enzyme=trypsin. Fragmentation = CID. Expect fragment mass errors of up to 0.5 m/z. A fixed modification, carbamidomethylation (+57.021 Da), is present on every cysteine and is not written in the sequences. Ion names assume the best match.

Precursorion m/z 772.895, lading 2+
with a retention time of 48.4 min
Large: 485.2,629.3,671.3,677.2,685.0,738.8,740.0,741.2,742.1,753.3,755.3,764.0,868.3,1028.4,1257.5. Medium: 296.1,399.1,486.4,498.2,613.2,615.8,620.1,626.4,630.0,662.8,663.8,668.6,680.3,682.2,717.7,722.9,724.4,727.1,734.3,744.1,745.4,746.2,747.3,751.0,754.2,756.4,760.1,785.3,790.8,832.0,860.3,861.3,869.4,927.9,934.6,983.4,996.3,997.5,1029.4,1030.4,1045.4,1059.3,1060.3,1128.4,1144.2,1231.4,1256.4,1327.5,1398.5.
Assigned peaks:
399.1 y4-H2O
629.3 y11++
677.2 y6
753.3 b6
754.2 b6 M+1
764.0 precursor-H2O++
868.3 b7
869.4 b7 M+1
1028.4 y9-NH3
1029.4 y9-NH3 M+1
1045.4 y9
1128.4 b9
1256.4 b10
1257.5 y11
1327.5 b11
1398.5 b12
Top hit: WTPDRPDFLQAAK
Probability correct: 50%
Not ruled out: WTPDRPDFIQAAK 50%
I/L variants: identical fragment masses.